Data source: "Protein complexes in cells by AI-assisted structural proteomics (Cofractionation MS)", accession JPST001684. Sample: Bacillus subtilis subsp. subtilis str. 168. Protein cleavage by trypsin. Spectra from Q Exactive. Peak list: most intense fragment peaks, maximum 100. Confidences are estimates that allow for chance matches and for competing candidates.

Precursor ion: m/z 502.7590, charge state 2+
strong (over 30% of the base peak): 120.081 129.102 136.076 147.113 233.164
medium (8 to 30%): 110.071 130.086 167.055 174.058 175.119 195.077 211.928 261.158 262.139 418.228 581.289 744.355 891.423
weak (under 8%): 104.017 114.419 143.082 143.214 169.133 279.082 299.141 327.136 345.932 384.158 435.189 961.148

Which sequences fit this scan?
LFYYGVDK [0.99]

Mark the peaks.
imm. F (120.081); y1-18 (129.102); y1-17 (130.086); imm. Y (136.076); y1 (147.113); a2 (233.164); b2 (261.158); y2 (262.139); int. YY-28 (299.141); int. YY (327.136); y4 (418.228); int. YGVD (435.189); y5 (581.289); y6 (744.355); y7 (891.423)

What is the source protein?
Processive diacylglycerol beta-glucosyltransferase (ugtP, P54166), residues 71 to 78.

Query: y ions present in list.
y1, y2, y4, y5, y6 and y7.